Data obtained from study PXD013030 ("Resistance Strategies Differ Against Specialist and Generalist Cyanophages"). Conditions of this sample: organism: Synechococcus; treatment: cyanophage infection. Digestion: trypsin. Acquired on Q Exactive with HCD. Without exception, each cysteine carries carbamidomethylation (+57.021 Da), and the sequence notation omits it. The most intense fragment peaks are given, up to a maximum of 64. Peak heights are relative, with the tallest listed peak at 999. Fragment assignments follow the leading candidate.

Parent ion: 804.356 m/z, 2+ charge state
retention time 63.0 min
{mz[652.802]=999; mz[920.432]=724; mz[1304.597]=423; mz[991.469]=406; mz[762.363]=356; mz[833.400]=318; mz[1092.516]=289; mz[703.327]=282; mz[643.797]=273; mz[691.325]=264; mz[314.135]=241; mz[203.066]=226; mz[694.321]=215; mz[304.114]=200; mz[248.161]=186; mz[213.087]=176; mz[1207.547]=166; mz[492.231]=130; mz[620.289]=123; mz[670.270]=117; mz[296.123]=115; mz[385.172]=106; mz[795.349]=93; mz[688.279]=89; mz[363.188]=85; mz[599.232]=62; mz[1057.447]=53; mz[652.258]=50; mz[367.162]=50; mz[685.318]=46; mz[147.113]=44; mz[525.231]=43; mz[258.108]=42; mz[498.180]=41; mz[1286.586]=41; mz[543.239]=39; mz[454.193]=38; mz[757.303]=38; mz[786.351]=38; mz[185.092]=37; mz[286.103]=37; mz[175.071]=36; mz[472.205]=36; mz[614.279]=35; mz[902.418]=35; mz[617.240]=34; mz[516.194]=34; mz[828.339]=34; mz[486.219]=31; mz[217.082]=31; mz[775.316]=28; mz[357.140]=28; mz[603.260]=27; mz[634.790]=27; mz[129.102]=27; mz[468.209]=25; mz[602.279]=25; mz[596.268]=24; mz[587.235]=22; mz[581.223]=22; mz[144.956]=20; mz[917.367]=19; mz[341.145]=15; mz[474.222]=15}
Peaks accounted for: y13^2 (652.802); y9 (920.432); y13 (1304.597); y10 (991.469); y7 (762.363); y8 (833.400); y11 (1092.516); y14^2 (703.327); y13-H2O^2 (643.797); y6 (691.325); int DTP (314.135); b2 (203.066); y14-H2O^2 (694.321); b3 (304.114); y2 (248.161); int PD (213.087); y12 (1207.547); y4 (492.231); y5 (620.289); b7-H2O (670.270); int DTP-H2O (296.123); int PDTA (385.172); precursor-H2O^2 (795.349); b7 (688.279); y3 (363.188); b6-H2O (599.232); y1 (147.113); int QE (258.108); b5-H2O (498.180); y13-H2O (1286.586); int PDTASA (543.239); b8-H2O (757.303); int PD-CO (185.092); b3-H2O (286.103); a2 (175.071); int PDTAS (472.205); y9-H2O (902.418); b6 (617.240); b5 (516.194); b9-H2O (828.339); int DT (217.082); b8 (775.316); y5-NH3 (603.260); y1-H2O (129.102); y5-H2O (602.279); y4-H2O (474.222)
Peptide call: SDTPDTASAAAQEDTK
Confidence in the match: 0.99
Backbone bonds with an ion: 14 of 15
Observed mass: 1606.697 Da